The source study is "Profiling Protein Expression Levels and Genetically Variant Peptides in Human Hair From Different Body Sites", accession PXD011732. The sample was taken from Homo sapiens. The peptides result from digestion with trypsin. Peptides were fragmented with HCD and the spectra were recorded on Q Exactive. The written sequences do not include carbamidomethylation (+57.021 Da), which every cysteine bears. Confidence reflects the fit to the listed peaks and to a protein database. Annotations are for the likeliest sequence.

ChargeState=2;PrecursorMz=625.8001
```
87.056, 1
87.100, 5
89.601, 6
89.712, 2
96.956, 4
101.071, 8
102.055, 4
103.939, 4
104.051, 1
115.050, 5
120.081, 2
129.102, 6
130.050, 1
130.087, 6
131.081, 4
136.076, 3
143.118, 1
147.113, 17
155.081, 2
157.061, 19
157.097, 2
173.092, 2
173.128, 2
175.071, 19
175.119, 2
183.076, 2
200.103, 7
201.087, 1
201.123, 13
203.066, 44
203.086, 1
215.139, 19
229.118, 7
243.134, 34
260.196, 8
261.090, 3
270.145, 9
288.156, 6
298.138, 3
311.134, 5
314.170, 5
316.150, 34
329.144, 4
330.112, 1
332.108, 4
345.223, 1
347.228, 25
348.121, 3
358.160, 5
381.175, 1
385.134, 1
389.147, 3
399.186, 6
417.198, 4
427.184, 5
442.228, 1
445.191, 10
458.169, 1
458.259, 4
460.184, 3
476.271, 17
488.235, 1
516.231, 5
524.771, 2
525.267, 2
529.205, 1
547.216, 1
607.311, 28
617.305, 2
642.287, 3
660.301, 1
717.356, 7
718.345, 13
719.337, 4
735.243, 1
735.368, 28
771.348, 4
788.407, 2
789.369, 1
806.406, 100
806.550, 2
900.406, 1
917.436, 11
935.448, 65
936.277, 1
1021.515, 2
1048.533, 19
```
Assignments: 147.11 (y1 +K), 260.20 (y2 +L), 347.23 (y3 +S), 476.27 (y4 +E), 607.31 (y5 +M), 735.37 (y6 +Q), 806.41 (y7 +A), 935.45 (y8 +E), 1048.53 (y9 +L), 524.77 (y9²⁺), 203.07 (b2 +SD), 316.15 (b3 +L), 445.19 (b4 +E), 516.23 (b5 +A), 129.10 (y1-H2O), 130.09 (y1-NH3), 458.26 (y4-H2O), 717.36 (y6-H2O), 718.35 (y6-NH3), 917.44 (y8-H2O), 298.14 (b3-H2O), 427.18 (b4-H2O), 175.07 (a2), 288.16 (a3), 417.20 (a4), 488.24 (a5), 173.09 (internal-EA-CO), 173.13 (internal-SL-CO), 183.08 (internal-EA-H2O), 200.10 (internal-AQ), 201.09 (internal-EA), 201.12 (internal-SL), 215.14 (internal-LE-CO), 229.12 (internal-DL), 243.13 (internal-LE), 261.09 (internal-ME), 311.13 (internal-EAQ-H2O), 314.17 (internal-LEA), 329.14 (internal-EAQ), 330.11 (internal-MES-H2O), 348.12 (internal-MES), 358.16 (internal-DLE), 389.15 (internal-QME), 442.23 (internal-LEAQ), 460.18 (internal-EAQM), 101.07 (immonium Q), 102.06 (immonium E), 104.05 (immonium M), 525.27 (y9²⁺ M+1)
Peptide call: SDLEAQMESLK
Probability correct: 0.99
Alternatives: none
Modifications: none
Calculated mass: 1249.5860 Da
Share of listed intensity explained: 84%
Backbone bonds with an ion: 9 of 10
Protein match: Keratin, type I cuticular Ha3-II (KRT33B, Q14525)
Observed mass: 1249.586 Da